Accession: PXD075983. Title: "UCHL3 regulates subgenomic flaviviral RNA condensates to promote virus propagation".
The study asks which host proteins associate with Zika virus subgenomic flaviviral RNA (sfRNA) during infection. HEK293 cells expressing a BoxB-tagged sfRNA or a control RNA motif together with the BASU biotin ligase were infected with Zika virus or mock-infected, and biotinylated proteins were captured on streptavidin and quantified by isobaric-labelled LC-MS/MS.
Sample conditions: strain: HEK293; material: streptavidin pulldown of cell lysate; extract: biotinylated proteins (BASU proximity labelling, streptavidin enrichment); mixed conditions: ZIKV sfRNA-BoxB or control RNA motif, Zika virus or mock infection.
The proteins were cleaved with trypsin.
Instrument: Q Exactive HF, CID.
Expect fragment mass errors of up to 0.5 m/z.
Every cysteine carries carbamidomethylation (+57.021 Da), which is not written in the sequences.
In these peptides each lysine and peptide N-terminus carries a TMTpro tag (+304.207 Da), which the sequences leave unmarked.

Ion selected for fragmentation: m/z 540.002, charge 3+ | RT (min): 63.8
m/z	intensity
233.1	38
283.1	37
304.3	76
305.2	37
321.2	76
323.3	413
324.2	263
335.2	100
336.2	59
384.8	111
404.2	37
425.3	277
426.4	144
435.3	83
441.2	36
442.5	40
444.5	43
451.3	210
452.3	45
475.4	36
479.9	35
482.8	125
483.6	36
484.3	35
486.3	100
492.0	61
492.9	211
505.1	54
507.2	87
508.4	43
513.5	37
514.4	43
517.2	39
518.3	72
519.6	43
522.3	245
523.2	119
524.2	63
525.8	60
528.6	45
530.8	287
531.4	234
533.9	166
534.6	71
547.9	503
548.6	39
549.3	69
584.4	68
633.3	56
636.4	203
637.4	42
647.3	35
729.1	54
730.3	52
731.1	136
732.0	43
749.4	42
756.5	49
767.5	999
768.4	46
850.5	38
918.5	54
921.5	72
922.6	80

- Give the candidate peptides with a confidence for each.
  VHVQTINAK (99%)

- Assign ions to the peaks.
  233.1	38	?
283.1	37	?
304.3	76	?
305.2	37	?
321.2	76	?
323.3	413	?
324.2	263	?
335.2	100	?
336.2	59	?
384.8	111	b4^2+
404.2	37	b1
425.3	277	?
426.4	144	?
435.3	83	b5^2+
441.2	36	?
442.5	40	?
444.5	43	?
451.3	210	y1
452.3	45	y1 isotope
475.4	36	?
479.9	35	?
482.8	125	b6-18^2+
483.6	36	?
484.3	35	?
486.3	100	?
492.0	61	?
492.9	211	?
505.1	54	?
507.2	87	?
508.4	43	?
513.5	37	?
514.4	43	?
517.2	39	?
518.3	72	?
519.6	43	?
522.3	245	y2
523.2	119	?
524.2	63	?
525.8	60	?
528.6	45	?
530.8	287	y7-17^2+ or y7-18^2+
531.4	234	?
533.9	166	?
534.6	71	?
547.9	503	?
548.6	39	?
549.3	69	?
584.4	68	b8^2+
633.3	56	?
636.4	203	y3
637.4	42	y3 isotope
647.3	35	?
729.1	54	?
730.3	52	?
731.1	136	?
732.0	43	?
749.4	42	y4
756.5	49	?
767.5	999	?
768.4	46	?
850.5	38	y5
918.5	54	?
921.5	72	?
922.6	80	?

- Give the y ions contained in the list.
  y1, y2, y3, y4 and y5.

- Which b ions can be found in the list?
  b1, b4, b5 and b8.

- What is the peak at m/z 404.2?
  m/z 404.2 represents b1, namely the first residue (V), charge 1+.

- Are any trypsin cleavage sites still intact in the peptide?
  None were missed.